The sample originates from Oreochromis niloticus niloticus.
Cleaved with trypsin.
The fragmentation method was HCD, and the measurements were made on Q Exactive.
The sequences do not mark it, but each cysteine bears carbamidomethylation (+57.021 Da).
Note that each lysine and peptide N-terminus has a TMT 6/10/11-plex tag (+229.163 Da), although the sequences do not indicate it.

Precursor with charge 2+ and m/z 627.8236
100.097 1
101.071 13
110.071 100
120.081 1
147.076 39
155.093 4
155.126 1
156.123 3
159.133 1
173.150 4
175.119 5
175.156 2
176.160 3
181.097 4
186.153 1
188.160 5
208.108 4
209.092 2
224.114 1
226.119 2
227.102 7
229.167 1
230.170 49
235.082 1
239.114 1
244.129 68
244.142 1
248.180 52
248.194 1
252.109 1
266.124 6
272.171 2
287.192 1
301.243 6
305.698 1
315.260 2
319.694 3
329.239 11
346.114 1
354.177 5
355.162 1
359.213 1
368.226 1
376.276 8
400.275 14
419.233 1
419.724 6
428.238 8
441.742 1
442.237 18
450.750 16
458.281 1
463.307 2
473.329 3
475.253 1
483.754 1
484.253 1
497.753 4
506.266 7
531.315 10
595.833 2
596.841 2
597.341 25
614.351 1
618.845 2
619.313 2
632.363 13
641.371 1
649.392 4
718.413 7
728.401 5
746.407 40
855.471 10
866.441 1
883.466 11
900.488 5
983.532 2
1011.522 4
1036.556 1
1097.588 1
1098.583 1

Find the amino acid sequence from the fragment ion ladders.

With m/z 627.8236 and charge 2+, the precursor has a neutral mass of 1253.633 Da.

Start at 1.007 (a proton) and follow the b series from the N-terminus:
b1 329.239: +328.232 = V with the terminal +229.16
b2 400.275: +71.036 = A
b3 531.315: +131.040 = M
b4 632.363: +101.048 = T
b5 746.407: +114.044 = N
b6 883.466: +137.059 = H
b7 1011.522: +128.056 = Q
End of the b ladder to MH+ - H2O: 225.11 = maybe P + Q; order not shown

Result: VAMTNHQ[gap 225.11], incomplete where a mass is shown.

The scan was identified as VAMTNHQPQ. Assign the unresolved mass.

225.11 = PQ (calculated 225.111)
Total: 1253.639 Da calculated, 1253.633 Da from the precursor.

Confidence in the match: 99%
Fragment ions: 101.071 -> Q immonium | 110.071 -> H immonium | 147.076 -> y1+ | 224.114 -> int NH-CO | 226.119 -> y2-H2O+ | 227.102 -> y2-NH3+ | 230.170 -> whole tag | 244.129 -> y2+ | 252.109 -> int NH | 266.124 -> int HQ | 301.243 -> a1+ | 329.239 -> b1+ | 354.177 -> y3-H2O+ | 355.162 -> y3-NH3+ | 400.275 -> b2+ | 442.237 -> b6++ | 497.753 -> b7-NH3++ | 506.266 -> b7++ | 531.315 -> b3+ | 614.351 -> b4-H2O+ | 619.313 -> parent-NH3++ | 632.363 -> b4+ | 718.413 -> a5+ | 728.401 -> b5-H2O+ | 746.407 -> b5+ | 855.471 -> a6+ | 866.441 -> b6-NH3+ | 883.466 -> b6+ | 983.532 -> a7+ | 1011.522 -> b7+